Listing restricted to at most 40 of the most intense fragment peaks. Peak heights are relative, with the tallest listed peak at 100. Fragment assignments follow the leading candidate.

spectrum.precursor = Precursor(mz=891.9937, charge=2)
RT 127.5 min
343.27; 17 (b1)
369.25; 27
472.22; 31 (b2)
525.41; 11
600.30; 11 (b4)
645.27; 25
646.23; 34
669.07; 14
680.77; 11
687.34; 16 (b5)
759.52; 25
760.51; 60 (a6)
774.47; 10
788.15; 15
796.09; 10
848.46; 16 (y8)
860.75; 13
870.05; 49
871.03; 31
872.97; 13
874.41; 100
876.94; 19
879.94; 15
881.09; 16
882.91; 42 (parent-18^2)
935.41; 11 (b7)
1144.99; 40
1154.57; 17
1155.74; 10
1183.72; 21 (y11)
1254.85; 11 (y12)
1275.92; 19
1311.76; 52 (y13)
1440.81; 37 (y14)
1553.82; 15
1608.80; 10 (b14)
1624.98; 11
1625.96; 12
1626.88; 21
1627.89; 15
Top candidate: [+229.1629]-LEGASTFSTLTSALR, 0.99
Mods: a TMT 6/10/11-plex tag on the N-terminus | Chemical formula: C75[13C]4H132N19[15N]O26 | Backbone bonds with an ion: 7 of 14 | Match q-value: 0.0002 | Observed mass: 1781.973 Da | Order not shown by the fragments: T6-F7, S8-L14

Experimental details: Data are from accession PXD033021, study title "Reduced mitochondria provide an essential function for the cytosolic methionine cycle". The sample analysed here came from Paratrimastix pyriformis. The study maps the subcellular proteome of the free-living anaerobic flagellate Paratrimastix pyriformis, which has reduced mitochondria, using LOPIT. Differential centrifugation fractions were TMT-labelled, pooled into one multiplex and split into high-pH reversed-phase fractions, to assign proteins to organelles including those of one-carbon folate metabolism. Experimental condition: material: cells; tmt channels: differential centrifugation subcellular fractions (LOPIT). Digestion protease: trypsin. Peptides were fragmented with CID and the spectra were recorded on Orbitrap Fusion. MS2 resolution: low (0.5 m/z tolerance).